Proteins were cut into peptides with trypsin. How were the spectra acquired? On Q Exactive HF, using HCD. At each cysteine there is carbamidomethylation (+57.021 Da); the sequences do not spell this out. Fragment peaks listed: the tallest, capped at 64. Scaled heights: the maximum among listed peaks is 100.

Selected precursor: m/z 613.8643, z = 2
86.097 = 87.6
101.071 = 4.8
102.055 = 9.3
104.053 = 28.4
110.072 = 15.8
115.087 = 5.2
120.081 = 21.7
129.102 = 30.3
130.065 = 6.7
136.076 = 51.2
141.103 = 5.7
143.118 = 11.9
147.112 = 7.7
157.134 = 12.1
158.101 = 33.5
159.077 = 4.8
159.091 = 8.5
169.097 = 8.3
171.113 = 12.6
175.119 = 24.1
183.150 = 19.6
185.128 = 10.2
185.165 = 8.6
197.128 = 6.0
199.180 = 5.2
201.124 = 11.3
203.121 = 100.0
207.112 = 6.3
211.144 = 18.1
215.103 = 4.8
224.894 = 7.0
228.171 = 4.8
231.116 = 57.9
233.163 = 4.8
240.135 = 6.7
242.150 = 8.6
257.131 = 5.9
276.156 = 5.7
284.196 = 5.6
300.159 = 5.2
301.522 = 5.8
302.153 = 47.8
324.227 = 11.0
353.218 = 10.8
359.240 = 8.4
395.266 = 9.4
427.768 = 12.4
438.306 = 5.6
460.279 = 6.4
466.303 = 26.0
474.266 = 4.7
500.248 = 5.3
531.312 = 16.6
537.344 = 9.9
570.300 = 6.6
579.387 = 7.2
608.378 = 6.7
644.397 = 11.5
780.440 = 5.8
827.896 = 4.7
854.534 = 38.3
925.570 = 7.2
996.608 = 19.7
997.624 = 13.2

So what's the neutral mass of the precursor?
1225.714 Da, where the mass equals 2 times (m/z − 1.00728).

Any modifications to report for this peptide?
No, none.

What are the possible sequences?
MVAAPLIAAIEK [high]

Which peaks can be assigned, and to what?
86.10 [imm L/I] | 102.06 [imm E] | 104.05 [imm M] | 129.10 [y1-H2O] | 141.10 [AP-CO internal] | 143.12 [VA-CO internal] | 147.11 [y1] | 157.13 [IA-CO internal] | 169.10 [AP internal] | 171.11 [VA internal] | 183.15 [PL-CO internal] | 185.13 [IA internal] | 203.12 [a2] | 211.14 [PL internal] | 231.12 [b2] | 240.14 [AAP internal] | 242.15 [VAA internal] | 276.16 [y2] | 302.15 [b3] | 324.23 [PLI internal] | 353.22 [AAPL internal] | 395.27 [APLI internal] | 427.77 [y8++] | 460.28 [y4] | 466.30 [PLIAA internal] | 531.31 [y5] | 579.39 [PLIAAI internal] | 644.40 [y6] | 854.53 [y8] | 925.57 [y9] | 996.61 [y10]

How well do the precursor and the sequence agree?
m/z calculated: 613.8625. Resulting error: +2.9 ppm.